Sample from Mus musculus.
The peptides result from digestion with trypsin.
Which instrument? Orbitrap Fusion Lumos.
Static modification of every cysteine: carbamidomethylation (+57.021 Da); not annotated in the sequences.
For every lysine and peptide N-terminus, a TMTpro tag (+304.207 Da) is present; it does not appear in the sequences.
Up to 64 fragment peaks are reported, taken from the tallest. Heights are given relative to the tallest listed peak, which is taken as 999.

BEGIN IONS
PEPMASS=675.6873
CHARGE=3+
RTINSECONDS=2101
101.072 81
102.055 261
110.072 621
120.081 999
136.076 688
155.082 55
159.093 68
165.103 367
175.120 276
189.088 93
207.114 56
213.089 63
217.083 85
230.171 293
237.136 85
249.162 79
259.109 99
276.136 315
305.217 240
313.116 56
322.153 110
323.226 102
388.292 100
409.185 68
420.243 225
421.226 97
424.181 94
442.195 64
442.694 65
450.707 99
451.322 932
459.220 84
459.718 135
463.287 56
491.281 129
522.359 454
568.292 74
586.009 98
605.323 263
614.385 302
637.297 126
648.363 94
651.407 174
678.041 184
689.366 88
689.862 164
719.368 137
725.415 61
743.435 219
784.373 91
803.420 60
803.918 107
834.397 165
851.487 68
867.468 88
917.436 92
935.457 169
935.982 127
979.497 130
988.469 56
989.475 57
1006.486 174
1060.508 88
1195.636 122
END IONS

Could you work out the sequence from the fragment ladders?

At charge 3+, a precursor m/z of 675.6873 gives a neutral mass of 2024.040 Da.

Series: y; read from: C-terminus; start: water plus a proton (19.018):
y1 451.322: +432.304 = K(+304.21)
y2 614.385: +163.063 = Y
y3 743.435: +129.050 = E
Interval from the last y ion to the full peptide (MH+): 1281.61 = residues not identified by this step

b series from the N-terminal end, starting value H+ (1.007):
b1 420.243: +419.236 = D with the terminal +304.21
b2 491.281: +71.038 = A
b3 605.323: +114.042 = N
b4 719.368: +114.045 = N
b5 834.397: +115.029 = D
b7 1006.486: +172.089 = a gap (could be A + T, in either order)

Joining the ladders at b 1006.486 and y 743.435: 276.13 = a gap (could be L/I + Y, in either order)

These singly charged ions give only part of the sequence: DANND[172.089 Da][276.13 Da]EYK.

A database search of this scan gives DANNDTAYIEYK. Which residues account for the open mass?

Gap 172.089 -> TA (172.085)
Gap 276.13 -> YI (276.147)
Total: 2024.035 Da calculated, 2024.040 Da from the precursor.

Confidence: 0.99
Peak annotations:
imm. E: 102.055
imm. Y: 136.076
cleaved tag: 305.217
b1: 420.243
y1: 451.322
a2: 463.287
b2: 491.281
b3: 605.323
y2: 614.385
b4: 719.368
y3-18: 725.415
y3: 743.435
y11^2+: 803.420
y11^2+ iso1: 803.918
b5: 834.397
b6-18: 917.436
b7-18: 988.469
b7-18 iso1: 989.475
b7: 1006.486